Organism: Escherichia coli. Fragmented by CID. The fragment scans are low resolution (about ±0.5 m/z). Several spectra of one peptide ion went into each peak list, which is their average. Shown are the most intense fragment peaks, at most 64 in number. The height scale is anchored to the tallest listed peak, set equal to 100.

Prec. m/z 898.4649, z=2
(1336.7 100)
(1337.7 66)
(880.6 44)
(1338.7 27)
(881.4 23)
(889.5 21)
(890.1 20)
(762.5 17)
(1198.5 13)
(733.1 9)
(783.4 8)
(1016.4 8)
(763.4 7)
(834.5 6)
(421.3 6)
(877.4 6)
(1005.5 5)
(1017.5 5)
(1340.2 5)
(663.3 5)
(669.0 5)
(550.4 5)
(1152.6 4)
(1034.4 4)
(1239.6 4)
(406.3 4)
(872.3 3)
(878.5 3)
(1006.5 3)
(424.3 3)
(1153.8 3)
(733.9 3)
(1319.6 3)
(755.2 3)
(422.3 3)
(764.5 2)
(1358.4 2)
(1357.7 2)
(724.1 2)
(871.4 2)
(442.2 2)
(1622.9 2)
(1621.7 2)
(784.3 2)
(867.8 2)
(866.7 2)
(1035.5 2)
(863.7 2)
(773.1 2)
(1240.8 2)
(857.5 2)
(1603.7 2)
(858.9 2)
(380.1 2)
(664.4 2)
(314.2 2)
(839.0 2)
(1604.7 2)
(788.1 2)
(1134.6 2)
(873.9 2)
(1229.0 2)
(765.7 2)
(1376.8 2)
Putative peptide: ETTKPSFQDVLEFVR
ID confidence: very strong, 99%
Monoisotopic mass: 1794.9152 Da
Explained intensity: 57%
From protein: Pole-localizer protein TmaR (tmaR, P0A8M6)
Fragment assignments:
421.3 y3
550.4 y4
663.3 y5
762.5 y6
877.4 y7
1005.5 y8
1152.6 y9
1239.6 y10
1336.7 y11
669.0 y11^2+
733.1 y12^2+
783.4 y13^2+
1034.4 b9
1621.7 b14
1134.6 y9-H2O
1319.6 y11-NH3
314.2 b3-H2O
442.2 b4-H2O
1016.4 b9-H2O
1357.7 b12-H2O
889.5 precursor-H2O^2+
664.4 y5 M+1
878.5 y7 M+1
1035.5 b9 M+1
1337.7 y11 M+1